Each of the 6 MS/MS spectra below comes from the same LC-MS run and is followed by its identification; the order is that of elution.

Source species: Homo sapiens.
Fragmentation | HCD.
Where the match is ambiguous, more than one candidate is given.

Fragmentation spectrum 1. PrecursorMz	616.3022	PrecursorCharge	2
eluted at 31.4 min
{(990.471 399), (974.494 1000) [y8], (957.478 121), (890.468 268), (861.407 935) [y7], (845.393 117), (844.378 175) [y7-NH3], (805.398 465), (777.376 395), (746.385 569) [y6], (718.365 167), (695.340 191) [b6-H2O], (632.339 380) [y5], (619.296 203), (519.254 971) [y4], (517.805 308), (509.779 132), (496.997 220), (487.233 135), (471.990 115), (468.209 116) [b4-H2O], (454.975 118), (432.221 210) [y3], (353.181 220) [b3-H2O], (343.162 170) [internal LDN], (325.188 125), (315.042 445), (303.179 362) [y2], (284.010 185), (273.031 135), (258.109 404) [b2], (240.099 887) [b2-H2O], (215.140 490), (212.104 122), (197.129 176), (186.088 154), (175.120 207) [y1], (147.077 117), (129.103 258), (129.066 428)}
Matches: {"EQLDNLSEQR": "near certain"}
Precursor neutral mass: 1230.590 Da

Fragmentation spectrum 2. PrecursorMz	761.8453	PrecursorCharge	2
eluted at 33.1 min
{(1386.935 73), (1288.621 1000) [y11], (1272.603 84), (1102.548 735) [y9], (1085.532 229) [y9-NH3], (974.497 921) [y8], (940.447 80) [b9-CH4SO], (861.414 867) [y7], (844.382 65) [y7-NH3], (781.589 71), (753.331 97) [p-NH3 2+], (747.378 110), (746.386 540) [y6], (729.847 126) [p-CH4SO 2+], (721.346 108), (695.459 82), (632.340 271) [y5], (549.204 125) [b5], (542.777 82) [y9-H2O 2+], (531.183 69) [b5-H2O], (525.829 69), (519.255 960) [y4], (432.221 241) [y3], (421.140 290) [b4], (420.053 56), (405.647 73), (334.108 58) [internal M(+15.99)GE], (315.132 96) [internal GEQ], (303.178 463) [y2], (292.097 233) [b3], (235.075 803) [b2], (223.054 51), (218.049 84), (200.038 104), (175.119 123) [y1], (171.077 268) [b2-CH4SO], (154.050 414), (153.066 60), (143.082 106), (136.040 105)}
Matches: {"SM(+15.99)GEQLDNLSEQR": "near certain"}
Precursor neutral mass: 1521.676 Da

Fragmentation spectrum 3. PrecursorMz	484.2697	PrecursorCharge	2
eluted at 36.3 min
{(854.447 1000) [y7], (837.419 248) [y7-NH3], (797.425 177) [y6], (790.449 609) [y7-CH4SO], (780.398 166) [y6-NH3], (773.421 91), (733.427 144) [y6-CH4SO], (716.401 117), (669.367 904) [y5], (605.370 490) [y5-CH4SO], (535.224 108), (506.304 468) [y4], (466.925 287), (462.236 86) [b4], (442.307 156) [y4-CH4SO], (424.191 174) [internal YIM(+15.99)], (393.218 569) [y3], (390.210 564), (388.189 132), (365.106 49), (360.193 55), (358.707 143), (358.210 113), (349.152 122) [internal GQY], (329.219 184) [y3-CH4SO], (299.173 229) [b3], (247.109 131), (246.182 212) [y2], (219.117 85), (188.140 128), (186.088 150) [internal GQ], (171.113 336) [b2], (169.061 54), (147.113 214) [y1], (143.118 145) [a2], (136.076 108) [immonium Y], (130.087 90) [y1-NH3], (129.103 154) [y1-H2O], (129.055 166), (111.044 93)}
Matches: {"LGQYIM(+15.99)VK": "near certain"}
Precursor neutral mass: 966.525 Da

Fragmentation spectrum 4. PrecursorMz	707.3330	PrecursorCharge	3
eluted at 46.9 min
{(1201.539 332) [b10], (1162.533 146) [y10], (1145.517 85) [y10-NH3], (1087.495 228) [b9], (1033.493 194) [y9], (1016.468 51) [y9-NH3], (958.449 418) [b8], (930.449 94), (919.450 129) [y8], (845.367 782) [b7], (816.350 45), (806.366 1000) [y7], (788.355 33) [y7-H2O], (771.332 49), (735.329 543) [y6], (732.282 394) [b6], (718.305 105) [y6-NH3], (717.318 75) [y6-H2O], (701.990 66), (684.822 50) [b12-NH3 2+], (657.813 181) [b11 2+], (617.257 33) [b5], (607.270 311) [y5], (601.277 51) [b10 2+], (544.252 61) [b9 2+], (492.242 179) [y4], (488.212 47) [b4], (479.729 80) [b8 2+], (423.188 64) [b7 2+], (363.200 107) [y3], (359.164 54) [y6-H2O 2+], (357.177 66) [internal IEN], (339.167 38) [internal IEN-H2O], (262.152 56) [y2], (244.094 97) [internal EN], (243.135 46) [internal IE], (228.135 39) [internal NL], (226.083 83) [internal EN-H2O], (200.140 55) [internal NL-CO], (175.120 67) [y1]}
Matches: {"SREDEDLIENLAQDETSR": "near certain"}
Precursor neutral mass: 2118.977 Da

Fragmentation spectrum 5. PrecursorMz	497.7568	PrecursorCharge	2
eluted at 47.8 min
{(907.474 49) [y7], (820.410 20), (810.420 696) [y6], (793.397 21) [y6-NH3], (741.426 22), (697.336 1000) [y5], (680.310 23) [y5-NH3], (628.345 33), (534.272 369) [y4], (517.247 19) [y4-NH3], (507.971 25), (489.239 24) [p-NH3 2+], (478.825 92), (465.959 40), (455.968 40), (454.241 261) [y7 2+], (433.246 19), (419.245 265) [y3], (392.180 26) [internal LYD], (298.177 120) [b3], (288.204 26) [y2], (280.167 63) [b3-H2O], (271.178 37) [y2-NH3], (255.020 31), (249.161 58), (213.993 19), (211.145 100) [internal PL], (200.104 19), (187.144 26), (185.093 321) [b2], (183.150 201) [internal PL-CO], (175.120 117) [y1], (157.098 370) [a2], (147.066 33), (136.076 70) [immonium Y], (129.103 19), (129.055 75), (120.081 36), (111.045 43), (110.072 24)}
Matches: {"SPLYDMLR": "near certain"}
Precursor neutral mass: 993.499 Da

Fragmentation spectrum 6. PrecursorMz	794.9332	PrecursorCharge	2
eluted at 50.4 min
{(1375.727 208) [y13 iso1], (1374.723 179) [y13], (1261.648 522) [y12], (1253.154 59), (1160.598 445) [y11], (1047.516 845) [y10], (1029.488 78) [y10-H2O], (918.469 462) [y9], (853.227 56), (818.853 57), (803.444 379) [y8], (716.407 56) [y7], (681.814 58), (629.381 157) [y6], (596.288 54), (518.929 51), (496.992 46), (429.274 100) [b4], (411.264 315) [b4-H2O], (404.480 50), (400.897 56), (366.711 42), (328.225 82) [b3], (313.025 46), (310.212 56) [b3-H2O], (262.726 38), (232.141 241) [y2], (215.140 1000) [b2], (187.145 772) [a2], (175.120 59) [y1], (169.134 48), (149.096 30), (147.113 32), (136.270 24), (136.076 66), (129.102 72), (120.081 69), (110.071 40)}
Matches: {"TIITLEDSSGNLLGR": "near certain"}
Precursor neutral mass: 1587.852 Da